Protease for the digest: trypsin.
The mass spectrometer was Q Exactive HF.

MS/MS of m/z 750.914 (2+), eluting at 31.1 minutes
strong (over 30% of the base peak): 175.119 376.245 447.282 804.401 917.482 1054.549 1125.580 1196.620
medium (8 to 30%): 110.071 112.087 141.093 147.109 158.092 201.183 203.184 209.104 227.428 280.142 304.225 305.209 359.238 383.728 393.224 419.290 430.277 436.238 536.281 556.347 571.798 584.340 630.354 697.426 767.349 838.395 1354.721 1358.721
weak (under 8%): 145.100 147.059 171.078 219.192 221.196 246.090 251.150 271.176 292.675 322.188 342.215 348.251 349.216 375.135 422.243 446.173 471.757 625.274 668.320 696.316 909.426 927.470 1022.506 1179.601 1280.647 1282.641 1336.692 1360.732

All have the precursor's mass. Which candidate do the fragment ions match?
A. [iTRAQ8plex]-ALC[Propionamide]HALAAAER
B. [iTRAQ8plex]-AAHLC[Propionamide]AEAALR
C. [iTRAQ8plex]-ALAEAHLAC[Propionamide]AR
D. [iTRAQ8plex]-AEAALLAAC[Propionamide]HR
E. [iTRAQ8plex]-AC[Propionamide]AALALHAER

B; [iTRAQ8plex]-AAHLC[Propionamide]AEAALR. The b and y ion matches total 5 for A, 16 for B, 3 for C, 3 for D and 3 for E.

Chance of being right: 90%
Labelled peaks:
175.12 → y1
359.24 → y3
430.28 → y4
630.35 → y6
804.40 → y7
917.48 → y8
1054.55 → y9
1125.58 → y10
376.25 → b1
447.28 → b2
584.34 → b3
697.43 → b4
436.24 → b5++
471.76 → b6++
536.28 → b7++
571.80 → b8++
158.09 → y1-NH3
271.18 → y2-NH3
342.22 → y3-NH3
348.25 → a1
419.29 → a2
556.35 → a3
209.10 → internal AH
246.09 → internal C[Propionamide]A
251.15 → internal HL
322.19 → internal AHL
375.14 → internal C[Propionamide]AE
110.07 → imm(H)
112.09 → imm(R-NH3)
305.21 → cleaved tag